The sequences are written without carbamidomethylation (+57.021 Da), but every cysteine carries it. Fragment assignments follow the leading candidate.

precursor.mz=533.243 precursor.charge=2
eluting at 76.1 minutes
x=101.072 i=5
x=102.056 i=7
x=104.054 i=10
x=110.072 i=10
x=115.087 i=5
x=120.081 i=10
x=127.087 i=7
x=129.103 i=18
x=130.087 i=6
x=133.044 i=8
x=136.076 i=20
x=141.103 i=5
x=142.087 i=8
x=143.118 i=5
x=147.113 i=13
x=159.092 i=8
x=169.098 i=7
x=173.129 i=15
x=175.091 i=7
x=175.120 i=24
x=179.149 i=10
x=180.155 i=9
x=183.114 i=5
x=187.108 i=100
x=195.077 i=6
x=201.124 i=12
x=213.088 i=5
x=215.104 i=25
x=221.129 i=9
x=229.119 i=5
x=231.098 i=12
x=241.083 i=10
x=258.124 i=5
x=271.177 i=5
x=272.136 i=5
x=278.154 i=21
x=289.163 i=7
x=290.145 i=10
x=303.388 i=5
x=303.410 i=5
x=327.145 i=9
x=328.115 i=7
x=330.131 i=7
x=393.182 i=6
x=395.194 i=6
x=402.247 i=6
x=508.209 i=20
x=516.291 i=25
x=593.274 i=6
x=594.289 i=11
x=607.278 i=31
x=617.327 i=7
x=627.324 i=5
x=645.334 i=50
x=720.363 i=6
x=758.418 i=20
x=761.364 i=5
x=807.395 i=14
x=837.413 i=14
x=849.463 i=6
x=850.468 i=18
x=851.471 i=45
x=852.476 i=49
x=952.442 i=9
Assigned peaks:
m/z 102.056: a1
m/z 104.054: M immonium
m/z 129.103: y1-18
m/z 130.087: y1-17
m/z 147.113: y1
m/z 231.098: a2
m/z 241.083: b2-18
m/z 278.154: y2
m/z 328.115: b3-18
m/z 393.182: y3
m/z 395.194: y7-18^2
m/z 508.209: y4
m/z 607.278: y5
m/z 720.363: y6
m/z 807.395: y7
Best match: EESLVDDMK
Confidence in the match: 99%
Other candidates: none close
Mods: none; Formula: C43H72N10O19S; Theoretical neutral mass: 1064.4696 Da; Backbone bonds with an ion: 7 of 8; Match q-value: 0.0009; Protein match: Glutamate dehydrogenase, mitochondrial (Gdh, P54385); Protein positions: 73-81; Protein's organism: Drosophila melanogaster; Precursor neutral mass: 1064.471 Da

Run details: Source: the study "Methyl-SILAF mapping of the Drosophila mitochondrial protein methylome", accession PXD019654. The sample was taken from Drosophila melanogaster. The digesting enzyme was trypsin. Fragmentation type: HCD.